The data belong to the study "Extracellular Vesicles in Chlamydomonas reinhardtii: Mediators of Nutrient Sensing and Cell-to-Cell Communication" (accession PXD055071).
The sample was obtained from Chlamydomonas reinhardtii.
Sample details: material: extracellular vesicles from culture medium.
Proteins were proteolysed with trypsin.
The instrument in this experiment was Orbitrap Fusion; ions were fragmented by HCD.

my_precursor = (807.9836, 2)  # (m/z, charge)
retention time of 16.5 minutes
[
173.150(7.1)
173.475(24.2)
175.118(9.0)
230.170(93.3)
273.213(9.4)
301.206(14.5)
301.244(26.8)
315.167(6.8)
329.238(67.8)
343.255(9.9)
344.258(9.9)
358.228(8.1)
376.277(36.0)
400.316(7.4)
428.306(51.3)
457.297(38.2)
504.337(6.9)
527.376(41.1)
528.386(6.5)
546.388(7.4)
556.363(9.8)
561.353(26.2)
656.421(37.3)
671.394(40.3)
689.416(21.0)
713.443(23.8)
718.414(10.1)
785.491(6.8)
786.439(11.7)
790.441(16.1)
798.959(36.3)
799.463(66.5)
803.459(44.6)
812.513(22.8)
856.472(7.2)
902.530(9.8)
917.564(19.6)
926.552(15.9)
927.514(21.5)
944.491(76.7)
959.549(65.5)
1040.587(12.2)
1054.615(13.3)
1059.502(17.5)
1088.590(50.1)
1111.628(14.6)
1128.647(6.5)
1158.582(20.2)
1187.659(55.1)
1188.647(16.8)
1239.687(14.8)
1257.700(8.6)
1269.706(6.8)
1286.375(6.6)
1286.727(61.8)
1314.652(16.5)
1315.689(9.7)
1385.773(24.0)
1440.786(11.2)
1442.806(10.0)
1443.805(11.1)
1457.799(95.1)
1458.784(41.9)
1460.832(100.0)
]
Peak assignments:
* 230.17 = tag ion
* 329.24 = b1
* 799.46 = p-NH3++
* 959.55 = y7
* 1286.73 = y10
* 1187.66 = y9
* 428.31 = b2
* 1088.59 = y8
* 803.46 = y5
* 527.38 = b3
* 656.42 = b4
* 376.28 = y1
* 301.24 = a1
* 561.35 = y3
* 713.44 = b5
* 812.51 = b6
* 689.42 = y4
* 926.55 = b7
* 1239.69 = b10
* 1111.63 = b9
* 1054.62 = b8
* 786.44 = y5-NH3
* 902.53 = y6
* 400.32 = a2
* 504.34 = y2
* 1269.71 = y10-NH3
Ranked matches: {"(+229.16)-VVVEGVNQGQK(+229.16)": 0.99}
Modifications: a TMT 6/10/11-plex tag on the N-terminus and a TMT 6/10/11-plex tag on K11; Formula: C65[13C]8H125N17[15N]2O21; Precursor error: +1.2 ppm; Matched intensity: 53%; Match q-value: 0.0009; Organism: Chlamydomonas reinhardtii